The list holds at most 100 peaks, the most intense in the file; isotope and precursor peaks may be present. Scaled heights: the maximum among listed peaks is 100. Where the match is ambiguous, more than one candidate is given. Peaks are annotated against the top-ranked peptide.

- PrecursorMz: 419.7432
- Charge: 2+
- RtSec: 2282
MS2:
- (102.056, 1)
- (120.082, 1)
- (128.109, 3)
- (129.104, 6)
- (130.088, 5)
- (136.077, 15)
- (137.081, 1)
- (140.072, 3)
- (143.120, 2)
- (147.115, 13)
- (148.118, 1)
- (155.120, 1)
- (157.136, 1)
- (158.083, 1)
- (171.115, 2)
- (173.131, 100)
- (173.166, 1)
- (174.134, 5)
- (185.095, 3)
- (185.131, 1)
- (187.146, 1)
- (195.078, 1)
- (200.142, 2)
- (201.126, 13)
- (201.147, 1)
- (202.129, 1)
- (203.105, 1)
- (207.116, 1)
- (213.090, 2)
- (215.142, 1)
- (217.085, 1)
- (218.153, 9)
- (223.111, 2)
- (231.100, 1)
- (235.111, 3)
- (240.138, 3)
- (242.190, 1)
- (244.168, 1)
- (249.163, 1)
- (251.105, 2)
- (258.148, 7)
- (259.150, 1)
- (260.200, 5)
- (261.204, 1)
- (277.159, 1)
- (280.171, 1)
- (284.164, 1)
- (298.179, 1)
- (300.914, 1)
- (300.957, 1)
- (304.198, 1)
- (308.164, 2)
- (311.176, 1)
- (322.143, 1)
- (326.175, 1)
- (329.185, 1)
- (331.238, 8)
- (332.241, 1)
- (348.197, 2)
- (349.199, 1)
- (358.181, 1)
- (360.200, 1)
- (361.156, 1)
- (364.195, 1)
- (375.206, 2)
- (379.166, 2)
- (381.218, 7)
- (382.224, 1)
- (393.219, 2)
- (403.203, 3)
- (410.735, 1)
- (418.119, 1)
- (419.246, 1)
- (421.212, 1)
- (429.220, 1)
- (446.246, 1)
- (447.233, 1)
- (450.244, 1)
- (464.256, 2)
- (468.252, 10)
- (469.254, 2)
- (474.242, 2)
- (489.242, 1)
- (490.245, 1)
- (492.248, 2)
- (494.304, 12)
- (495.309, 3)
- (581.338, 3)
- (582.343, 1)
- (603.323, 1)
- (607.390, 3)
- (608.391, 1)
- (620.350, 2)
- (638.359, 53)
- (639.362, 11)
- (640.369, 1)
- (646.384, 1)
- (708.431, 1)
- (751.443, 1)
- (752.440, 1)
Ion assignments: 173.131 -> a2 | 638.359 -> y6 | 136.077 -> imm(Y) | 201.126 -> b2 | 147.115 -> y1 | 639.362 -> y6 M+1 | 468.252 -> y4 | 218.153 -> y2 | 258.148 -> b3 | 381.218 -> y3 | 129.104 -> y1-H2O | 130.088 -> y1-NH3 | 174.134 -> a2 M+1 | 581.338 -> y5 | 240.138 -> b3-H2O | 235.111 -> YA internal | 143.120 -> LG-CO internal | 171.115 -> LG internal | 251.105 -> SY internal | 200.142 -> y2-H2O | 620.350 -> y6-H2O | 469.254 -> y4 M+1 | 223.111 -> SY-CO internal | 137.081 -> imm(Y) M+1 | 322.143 -> SYA internal | 421.212 -> GLSY internal | 382.224 -> y3 M+1 | 603.323 -> b6-H2O | 751.443 -> y7 | 202.129 -> b2 M+1 | 640.369 -> y6 M+2 | 259.150 -> b3 M+1 | 148.118 -> y1 M+1 | 582.343 -> y5 M+1 | 410.735 -> parent-H2O^2+ | 364.195 -> y3-NH3 | 207.116 -> YA-CO internal | 752.440 -> y7 M+1 | 450.244 -> y4-H2O
Likeliest peptide: SLGLSYAK
P(correct): 0.99
Calculated mass: 837.4596 Da; Precursor mass error: +14.6 ppm; Matched intensity: 75%; Cleavages seen: 7 of 7; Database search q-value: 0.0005; Residues the ladder does not order: none

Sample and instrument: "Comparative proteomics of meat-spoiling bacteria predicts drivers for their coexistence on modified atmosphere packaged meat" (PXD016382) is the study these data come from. Sample conditions: material: bacterial cells; medium: meat simulation medium; time: exponential growth phase. Proteins were subjected to digestion with trypsin. Data were collected with HCD fragmentation on Q Exactive HF-X.